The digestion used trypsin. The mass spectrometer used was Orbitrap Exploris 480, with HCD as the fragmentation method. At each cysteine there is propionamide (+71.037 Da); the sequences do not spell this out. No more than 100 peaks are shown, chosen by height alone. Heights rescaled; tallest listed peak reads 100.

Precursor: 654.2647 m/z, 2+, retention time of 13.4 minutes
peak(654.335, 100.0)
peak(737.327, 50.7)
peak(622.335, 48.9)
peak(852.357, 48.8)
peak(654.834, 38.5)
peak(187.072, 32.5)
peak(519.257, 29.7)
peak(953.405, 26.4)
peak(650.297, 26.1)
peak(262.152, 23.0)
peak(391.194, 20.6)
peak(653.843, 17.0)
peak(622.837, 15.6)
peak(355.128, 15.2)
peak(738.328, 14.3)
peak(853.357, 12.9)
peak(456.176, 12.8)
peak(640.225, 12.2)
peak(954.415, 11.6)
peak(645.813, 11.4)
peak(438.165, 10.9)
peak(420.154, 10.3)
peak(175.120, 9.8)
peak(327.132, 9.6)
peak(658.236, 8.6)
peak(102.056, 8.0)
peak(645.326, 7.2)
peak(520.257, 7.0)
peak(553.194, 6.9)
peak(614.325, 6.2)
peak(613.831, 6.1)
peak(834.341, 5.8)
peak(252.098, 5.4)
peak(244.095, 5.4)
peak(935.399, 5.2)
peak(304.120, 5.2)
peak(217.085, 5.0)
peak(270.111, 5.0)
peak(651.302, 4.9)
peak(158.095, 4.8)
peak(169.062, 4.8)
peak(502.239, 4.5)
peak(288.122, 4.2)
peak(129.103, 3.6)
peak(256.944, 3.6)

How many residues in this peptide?
It contains 12 residues.

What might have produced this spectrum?
(pyro)-QGGETDSMQESR [0.99]

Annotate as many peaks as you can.
y6 737.327; y7 852.357; internal GE 187.072; y4 519.257; y8 953.405; y5 650.297; y2 262.152; y3 391.194; b4 355.128; y6 iso1 738.328; y7 iso1 853.357; b5 456.176; b7-H2O 640.225; y8 iso1 954.415; b5-H2O 438.165; y1 175.120; a4 327.132; b7 658.236; E immonium 102.056; y4 iso1 520.257; b6-H2O 553.194; y7-H2O 834.341; internal GGE 244.095; y8-H2O 935.399; internal TD 217.085; internal GET-H2O 270.111; y5 iso1 651.302; y1-NH3 158.095; b2 169.062; internal GET 288.122

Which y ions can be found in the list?
y1, y2, y3, y4, y5, y6, y7 and y8.